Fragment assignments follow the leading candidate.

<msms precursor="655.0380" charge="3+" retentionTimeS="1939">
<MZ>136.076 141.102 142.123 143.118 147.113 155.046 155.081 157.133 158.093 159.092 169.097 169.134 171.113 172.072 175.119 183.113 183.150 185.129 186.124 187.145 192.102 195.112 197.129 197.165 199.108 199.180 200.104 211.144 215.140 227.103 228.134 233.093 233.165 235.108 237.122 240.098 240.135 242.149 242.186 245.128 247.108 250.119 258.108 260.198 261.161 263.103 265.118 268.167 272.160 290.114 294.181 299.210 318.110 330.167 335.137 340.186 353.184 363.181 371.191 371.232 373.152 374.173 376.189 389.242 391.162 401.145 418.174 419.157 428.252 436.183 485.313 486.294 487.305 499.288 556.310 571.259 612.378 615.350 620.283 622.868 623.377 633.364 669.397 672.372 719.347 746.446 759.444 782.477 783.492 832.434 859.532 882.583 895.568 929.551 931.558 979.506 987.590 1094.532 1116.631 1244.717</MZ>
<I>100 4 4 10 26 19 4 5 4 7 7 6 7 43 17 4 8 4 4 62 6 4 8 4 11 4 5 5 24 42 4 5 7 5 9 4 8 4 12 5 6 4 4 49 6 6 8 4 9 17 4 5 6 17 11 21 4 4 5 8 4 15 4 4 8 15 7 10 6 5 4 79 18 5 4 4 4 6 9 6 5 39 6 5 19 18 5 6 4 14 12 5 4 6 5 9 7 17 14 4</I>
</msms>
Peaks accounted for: 136.076 -> immonium Y, 143.118 -> internal LG-CO, 147.113 -> y(1), 155.046 -> b(2)-NH3, 171.113 -> internal LG, 172.072 -> b(2), 187.145 -> internal TL-CO, 197.129 -> internal TL-H2O, 199.108 -> internal PE-CO, 215.140 -> internal TL, 227.103 -> internal PE, 233.165 -> internal IF-CO, 237.122 -> internal YT-CO, 240.098 -> internal EQ-H2O, 242.149 -> internal QL, 242.186 -> y(2)-H2O, 245.128 -> internal FP, 247.108 -> internal YT-H2O, 258.108 -> internal EQ, 260.198 -> y(2), 261.161 -> internal IF, 265.118 -> internal YT, 272.160 -> internal TLG, 299.210 -> internal GLK, 318.110 -> b(3)-NH3, 335.137 -> b(3), 340.186 -> internal PEI, 353.184 -> internal EQL-H2O, 371.191 -> internal EQL, 371.232 -> y(3)-H2O, 374.173 -> internal FPE, 389.242 -> y(3), 418.174 -> b(4)-H2O, 419.157 -> b(4)-NH3, 428.252 -> internal GLKE, 436.183 -> b(4), 486.294 -> y(4), 499.288 -> internal LKEQ, 615.350 -> y(5)-H2O, 622.868 -> y(10)++, 633.364 -> y(5), 746.446 -> y(6), 859.532 -> y(7), 987.590 -> y(8), 1116.631 -> y(9), 1244.717 -> y(10)
Top hit: GNYTLGLKEQLIFPEIK (confidence 0.99)
Mods: none; Formula: C92H147N21O26; Error: +4.9 ppm; Matched intensity: 68%; Bond coverage: 13 of 16; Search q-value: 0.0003; Protein: Large ribosomal subunit protein uL5 (rplE, A0A0K2G9J7); Location: 162-178; Neutral mass: 1962.092 Da; Stretches of unproven order: G1-N2, L5-L7

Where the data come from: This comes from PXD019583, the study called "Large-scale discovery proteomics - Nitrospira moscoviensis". Derived from Nitrospira moscoviensis. Recorded for this sample: strain: M-1; genome: NZ_CP011801.1; material: cells; medium: NOB mineral salts medium with nitrite; setting: membrane bioreactor, steady state; extract: membrane protein fraction (DDM solubilised). Proteolysis: trypsin. Data acquired on Q Exactive.